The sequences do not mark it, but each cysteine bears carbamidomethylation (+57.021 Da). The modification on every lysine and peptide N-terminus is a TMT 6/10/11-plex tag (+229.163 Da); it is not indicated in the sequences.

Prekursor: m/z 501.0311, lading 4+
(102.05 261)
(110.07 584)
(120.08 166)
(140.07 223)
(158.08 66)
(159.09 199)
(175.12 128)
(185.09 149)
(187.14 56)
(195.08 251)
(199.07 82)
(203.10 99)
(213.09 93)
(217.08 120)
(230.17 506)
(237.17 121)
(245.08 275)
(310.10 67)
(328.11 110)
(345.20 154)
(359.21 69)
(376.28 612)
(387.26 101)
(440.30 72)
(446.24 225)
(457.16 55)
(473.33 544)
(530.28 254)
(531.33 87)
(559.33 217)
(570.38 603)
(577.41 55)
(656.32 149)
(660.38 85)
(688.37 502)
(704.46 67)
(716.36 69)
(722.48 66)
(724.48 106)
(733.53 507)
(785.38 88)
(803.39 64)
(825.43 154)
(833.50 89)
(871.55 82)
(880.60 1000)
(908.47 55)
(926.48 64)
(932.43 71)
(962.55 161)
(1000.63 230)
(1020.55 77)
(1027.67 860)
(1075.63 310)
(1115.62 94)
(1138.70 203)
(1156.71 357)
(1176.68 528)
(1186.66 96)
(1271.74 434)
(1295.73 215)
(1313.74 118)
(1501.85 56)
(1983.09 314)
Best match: ESLEHTLEETKAR
Estimated probability: 0.99
Modified residues: only the fixed ones
Monoisotopic mass: 2000.0944 Da
Explained intensity: 32%
Backbone bonds with an ion: 10 of 12
Protein match: Keratin, type I cytoskeletal 20 (KRT20, P35900)
Residues: 308-320
Organism: Homo sapiens
Observed mass: 2000.095 Da
Order not fixed by the main ion series: T10-A12
Peak labels:
imm. H 110.07
y8 1176.68
whole tag 230.17
b4 688.37
y7 1075.63
imm. E 102.05
b2 446.24
b3 559.33
y9-H2O 1295.73
y6 962.55
b5 825.43
y1 175.12
y9 1313.74
y5 833.50
a3 531.33
a4 660.38
b1 359.21
y4 704.46
b6 926.48
b6-H2O 908.47

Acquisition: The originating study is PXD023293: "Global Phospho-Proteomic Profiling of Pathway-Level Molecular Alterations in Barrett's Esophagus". Species of origin: Homo sapiens. Sample conditions: material: esophageal biopsy; multiplexed: Barrett's esophagus, paired adjacent normal and non-Barrett's control biopsies. For digestion, trypsin was used. Instrument: Q Exactive HF-X. The software merged each recognised isotope cluster into one peak at charge 1.